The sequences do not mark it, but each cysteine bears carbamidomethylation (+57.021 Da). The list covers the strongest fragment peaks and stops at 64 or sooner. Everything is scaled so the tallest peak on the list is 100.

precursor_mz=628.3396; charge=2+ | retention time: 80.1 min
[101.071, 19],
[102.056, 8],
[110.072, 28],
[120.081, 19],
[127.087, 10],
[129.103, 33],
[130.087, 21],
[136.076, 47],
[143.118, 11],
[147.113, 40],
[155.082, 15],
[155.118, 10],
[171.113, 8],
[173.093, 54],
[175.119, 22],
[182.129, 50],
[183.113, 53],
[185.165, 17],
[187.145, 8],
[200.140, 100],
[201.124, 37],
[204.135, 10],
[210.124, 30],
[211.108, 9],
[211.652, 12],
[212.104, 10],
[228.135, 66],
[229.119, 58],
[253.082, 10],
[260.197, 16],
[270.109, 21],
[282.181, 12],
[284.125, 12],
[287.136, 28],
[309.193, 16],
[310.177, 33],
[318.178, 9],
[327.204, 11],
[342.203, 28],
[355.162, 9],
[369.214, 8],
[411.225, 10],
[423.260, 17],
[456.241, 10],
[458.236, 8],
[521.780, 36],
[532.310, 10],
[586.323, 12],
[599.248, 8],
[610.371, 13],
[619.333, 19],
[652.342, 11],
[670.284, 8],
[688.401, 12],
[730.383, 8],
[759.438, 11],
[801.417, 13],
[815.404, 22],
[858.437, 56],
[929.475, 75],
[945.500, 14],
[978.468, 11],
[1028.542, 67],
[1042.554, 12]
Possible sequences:
* QVVAGTNYYIK, probability 99%
PTMs: none
Monoisotopic mass: 1254.6608 Da
Precursor mass error: +3.0 ppm
Intensity explained: 52%
Cleavages seen: 8 of 10
Source protein: Cystatin-A (CSTA, P01040)
Taxon: Homo sapiens
Observed mass: 1254.665 Da
Fragment assignments: 101.071: a1, 129.103: y1-H2O, 130.087: y1-NH3, 136.076: Imm-Y, 143.118: int VA-CO, 147.113: y1, 171.113: int VA, 200.140: a2, 210.124: b2-H2O, 211.108: b2-NH3, 228.135: b2, 260.197: y2, 309.193: b3-H2O, 310.177: b3-NH3, 327.204: b3, 423.260: y3, 586.323: y4, 619.333: precursor-H2O++, 652.342: b7-H2O, 801.417: y6, 815.404: b8-H2O, 858.437: y7, 929.475: y8, 978.468: b9-H2O, 1028.542: y9

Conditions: The sample material stems from Homo sapiens. Recorded for this sample: material: stimulated saliva; extract: LysC and trypsin digest; method: nano-LC C18 reversed phase, Q Exactive HF, top12 DDA HCD. MS/MS fragmentation: HCD.